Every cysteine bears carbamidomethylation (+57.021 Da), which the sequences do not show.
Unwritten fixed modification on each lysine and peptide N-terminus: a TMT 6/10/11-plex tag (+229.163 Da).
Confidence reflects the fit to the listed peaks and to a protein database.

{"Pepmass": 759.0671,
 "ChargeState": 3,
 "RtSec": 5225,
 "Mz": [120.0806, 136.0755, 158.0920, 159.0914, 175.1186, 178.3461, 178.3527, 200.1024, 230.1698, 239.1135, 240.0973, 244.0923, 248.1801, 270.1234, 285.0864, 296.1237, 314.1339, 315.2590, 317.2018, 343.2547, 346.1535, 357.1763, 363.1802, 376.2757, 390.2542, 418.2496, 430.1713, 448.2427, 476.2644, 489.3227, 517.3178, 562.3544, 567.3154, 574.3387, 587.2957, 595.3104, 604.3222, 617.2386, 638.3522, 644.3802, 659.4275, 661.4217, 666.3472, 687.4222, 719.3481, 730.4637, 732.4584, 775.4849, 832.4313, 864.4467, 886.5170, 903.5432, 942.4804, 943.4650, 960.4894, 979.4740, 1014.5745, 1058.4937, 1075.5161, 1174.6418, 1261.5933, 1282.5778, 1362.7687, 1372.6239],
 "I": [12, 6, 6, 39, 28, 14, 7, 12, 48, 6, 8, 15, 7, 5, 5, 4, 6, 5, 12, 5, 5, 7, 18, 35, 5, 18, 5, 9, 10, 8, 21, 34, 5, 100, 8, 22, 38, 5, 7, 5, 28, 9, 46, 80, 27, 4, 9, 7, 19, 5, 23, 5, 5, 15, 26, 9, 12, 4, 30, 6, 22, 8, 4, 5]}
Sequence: STVGLAQQWDQLDQLGMR
Reliability: 90%
Also possible: none found
PTMs: only the fixed ones; Elemental formula: C95[13C]4H160N27[15N]O31S; Calculated monoisotopic mass: 2274.1630 Da; Precursor error: +7.3 ppm; Bonds covered: 15 of 17; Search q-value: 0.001; Precursor neutral mass: 2274.179 Da; Termini: one end was not made by the enzyme; Order not fixed by the main ion series: A6-Q7, G16-M17
Explained peaks: y1-17 at 158.0920, immonium W at 159.0914, y1 at 175.1186, int. AQ at 200.1024, tag ion at 230.1698, int. DQ at 244.0923, b1 at 317.2018, y3-17 at 346.1535, int. DQL at 357.1763, y3 at 363.1802, a2 at 390.2542, b2 at 418.2496, int. QWD at 430.1713, y4 at 476.2644, a3 at 489.3227, b3 at 517.3178, b4 at 574.3387, y5-17 at 587.2957, y5 at 604.3222, a5 at 659.4275, b5 at 687.4222, y6 at 719.3481, y7 at 832.4313, b7 at 886.5170, y8-18 at 942.4804, y8-17 at 943.4650, y8 at 960.4894, b8 at 1014.5745, y9-17 at 1058.4937, y9 at 1075.5161, y10 at 1261.5933, y11-17 at 1372.6239

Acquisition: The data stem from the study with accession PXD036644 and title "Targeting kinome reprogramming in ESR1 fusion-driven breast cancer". The study covers Homo sapiens and Mus musculus. The sample: material: patient-derived xenograft tumor; clinical group: ER-positive breast cancer; fraction: 04. The proteins had been digested by trypsin. The instrument in this experiment was LTQ Orbitrap; ions were fragmented by HCD.